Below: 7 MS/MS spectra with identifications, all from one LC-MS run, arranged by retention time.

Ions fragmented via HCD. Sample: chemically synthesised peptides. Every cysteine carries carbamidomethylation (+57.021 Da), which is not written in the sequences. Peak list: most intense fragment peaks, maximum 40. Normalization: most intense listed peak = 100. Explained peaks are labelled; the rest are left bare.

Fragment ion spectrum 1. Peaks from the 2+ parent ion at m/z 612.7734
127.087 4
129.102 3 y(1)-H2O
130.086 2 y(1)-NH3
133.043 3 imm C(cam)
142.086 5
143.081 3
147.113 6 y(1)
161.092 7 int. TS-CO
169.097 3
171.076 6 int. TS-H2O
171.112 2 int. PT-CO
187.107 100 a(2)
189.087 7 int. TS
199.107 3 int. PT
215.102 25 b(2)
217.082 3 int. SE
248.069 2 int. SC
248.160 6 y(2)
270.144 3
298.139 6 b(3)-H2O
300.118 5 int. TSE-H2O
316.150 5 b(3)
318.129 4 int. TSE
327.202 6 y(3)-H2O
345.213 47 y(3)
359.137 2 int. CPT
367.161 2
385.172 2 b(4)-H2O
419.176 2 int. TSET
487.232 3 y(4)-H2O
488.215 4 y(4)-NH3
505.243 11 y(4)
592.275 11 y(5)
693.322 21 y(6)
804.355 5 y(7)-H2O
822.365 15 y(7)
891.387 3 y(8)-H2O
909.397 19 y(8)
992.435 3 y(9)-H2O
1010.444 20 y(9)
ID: DVTSETSCPTK 0.99
Molecular formula: C48H81N13O22S; Matched intensity: 95%; Stretches of unproven order: D1-V2

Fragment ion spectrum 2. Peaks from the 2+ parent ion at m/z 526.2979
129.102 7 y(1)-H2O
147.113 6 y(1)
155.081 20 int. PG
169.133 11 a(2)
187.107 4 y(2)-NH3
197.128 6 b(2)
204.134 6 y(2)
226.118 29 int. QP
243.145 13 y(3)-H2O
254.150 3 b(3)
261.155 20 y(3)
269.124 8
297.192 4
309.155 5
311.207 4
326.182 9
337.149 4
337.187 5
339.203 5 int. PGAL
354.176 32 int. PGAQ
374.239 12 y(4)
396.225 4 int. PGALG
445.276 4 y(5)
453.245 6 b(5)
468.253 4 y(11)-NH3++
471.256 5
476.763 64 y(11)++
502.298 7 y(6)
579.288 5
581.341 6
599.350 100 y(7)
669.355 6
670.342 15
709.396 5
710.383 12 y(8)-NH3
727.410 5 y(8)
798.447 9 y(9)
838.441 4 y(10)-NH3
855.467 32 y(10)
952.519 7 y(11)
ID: VPGAQPGALGGK 0.99
Molecular formula: C46H78N14O14; Matched intensity: 84%; Stretches of unproven order: none

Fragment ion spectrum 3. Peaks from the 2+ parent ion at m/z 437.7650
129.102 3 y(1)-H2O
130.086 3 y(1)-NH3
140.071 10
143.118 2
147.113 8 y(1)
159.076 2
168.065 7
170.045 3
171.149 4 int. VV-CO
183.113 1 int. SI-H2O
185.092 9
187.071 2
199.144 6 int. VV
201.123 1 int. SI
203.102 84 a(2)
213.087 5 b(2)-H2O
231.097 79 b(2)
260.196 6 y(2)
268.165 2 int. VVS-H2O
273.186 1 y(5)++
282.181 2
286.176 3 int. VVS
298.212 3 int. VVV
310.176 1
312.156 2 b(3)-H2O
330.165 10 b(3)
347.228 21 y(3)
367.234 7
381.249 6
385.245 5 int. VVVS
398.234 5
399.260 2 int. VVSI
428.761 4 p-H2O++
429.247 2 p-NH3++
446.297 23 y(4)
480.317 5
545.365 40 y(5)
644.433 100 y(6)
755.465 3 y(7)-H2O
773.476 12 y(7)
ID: TEVVVSIK 0.99
Molecular formula: C39H71N9O13; Matched intensity: 87%; Stretches of unproven order: none

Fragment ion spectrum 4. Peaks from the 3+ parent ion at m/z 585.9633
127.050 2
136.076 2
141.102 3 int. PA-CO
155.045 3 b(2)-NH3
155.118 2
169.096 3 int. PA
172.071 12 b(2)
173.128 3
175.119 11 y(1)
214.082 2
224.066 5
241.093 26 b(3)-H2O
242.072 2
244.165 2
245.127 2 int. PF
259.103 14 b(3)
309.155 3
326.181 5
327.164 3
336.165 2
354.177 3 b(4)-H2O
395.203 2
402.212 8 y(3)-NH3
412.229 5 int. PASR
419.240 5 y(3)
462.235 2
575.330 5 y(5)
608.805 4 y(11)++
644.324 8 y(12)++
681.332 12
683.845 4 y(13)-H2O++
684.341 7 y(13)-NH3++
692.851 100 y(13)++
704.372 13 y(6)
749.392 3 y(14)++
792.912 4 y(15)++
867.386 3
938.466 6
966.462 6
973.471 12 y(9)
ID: GNSIPASRPGDEGVPFR 0.99
Molecular formula: C75H118N24O25; Matched intensity: 79%; Stretches of unproven order: G1-N2, S7-R8, P9-D11, G13-V14, P15-F16

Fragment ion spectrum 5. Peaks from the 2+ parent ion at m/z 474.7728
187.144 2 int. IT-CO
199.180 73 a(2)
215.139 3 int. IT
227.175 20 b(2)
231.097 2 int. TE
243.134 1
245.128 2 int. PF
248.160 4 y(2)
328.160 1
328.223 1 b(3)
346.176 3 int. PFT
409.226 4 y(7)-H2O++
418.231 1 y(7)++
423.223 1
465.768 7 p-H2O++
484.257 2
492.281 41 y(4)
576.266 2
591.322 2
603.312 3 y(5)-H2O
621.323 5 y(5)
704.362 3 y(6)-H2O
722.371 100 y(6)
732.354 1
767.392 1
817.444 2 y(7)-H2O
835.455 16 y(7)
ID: IITEPFTK 0.99
Molecular formula: C45H73N9O13; Matched intensity: 96%; Stretches of unproven order: P5-F6, T7-K8

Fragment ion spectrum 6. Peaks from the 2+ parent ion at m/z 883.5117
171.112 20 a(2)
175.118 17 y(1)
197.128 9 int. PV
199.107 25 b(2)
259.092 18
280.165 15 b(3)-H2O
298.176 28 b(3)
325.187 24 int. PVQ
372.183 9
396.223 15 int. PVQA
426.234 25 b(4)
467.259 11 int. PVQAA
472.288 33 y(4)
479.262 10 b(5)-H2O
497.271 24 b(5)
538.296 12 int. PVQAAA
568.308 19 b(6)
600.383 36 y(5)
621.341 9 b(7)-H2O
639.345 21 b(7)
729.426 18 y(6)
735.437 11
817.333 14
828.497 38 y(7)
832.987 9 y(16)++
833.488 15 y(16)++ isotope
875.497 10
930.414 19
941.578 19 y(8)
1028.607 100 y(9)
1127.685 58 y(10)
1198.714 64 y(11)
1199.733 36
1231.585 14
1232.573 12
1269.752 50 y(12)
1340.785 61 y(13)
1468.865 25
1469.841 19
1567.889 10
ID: TPVQAAAVSIVEKPVTR 0.99
Molecular formula: C78H136N22O24; Matched intensity: 80%; Stretches of unproven order: P14-T16

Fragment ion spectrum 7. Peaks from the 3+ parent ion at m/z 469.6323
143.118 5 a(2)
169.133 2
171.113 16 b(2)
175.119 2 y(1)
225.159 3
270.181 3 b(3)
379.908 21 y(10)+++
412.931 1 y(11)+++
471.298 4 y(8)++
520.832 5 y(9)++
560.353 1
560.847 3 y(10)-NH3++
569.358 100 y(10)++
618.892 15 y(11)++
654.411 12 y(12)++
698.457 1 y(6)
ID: VAVPVSRPVLTLR 0.99
Molecular formula: C64H115N19O16; Matched intensity: 97%; Stretches of unproven order: S6-R7, P8-L12